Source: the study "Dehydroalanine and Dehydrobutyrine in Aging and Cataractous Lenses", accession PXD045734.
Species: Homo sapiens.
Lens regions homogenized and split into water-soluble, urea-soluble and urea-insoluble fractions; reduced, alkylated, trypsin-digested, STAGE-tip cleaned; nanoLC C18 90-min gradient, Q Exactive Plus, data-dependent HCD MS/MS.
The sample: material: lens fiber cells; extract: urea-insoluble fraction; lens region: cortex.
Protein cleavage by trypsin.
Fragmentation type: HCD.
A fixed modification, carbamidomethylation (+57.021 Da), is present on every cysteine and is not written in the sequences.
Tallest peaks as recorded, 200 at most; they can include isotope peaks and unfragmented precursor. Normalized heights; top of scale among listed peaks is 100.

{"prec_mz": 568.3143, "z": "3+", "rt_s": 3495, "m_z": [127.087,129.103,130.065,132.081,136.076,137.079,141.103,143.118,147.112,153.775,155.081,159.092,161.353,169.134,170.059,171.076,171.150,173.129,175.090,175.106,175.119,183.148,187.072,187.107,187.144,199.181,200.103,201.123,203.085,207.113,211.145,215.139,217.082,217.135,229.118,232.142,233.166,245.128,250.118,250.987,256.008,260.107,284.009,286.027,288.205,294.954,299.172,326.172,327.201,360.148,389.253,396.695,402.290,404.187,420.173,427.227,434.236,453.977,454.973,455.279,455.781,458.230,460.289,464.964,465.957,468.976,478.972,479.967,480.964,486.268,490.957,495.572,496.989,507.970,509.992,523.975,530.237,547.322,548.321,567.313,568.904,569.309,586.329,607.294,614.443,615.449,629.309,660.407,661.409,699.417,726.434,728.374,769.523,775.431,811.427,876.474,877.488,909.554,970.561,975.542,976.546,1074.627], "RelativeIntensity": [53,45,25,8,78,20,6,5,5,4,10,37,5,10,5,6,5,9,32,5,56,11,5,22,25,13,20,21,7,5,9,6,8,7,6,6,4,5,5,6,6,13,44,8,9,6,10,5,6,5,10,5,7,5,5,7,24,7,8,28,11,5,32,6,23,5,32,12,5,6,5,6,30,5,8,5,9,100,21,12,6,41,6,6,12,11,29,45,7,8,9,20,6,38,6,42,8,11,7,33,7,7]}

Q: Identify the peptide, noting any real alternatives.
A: AMGAAQVVVTDLSATRL, 99%

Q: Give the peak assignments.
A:
m/z 547.322: y5+
m/z 660.407: y6+
m/z 876.474: y8+
m/z 775.431: y7+
m/z 975.542: y9+
m/z 175.090: a2+
m/z 460.289: y4+
m/z 629.309: b7+
m/z 548.321: y5+ M+1
m/z 200.103: int GAA
m/z 728.374: b8+
m/z 260.107: b3+
m/z 389.253: y3+
m/z 299.172: int AQV
m/z 530.237: b6+
m/z 288.205: y2+
m/z 661.409: y6+ M+1
m/z 976.546: y9+ M+1
m/z 1074.627: y10+
m/z 203.085: b2+
m/z 327.201: int QVV

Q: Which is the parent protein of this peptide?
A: Sorbitol dehydrogenase (SORD, Q00796), residues 194 to 210.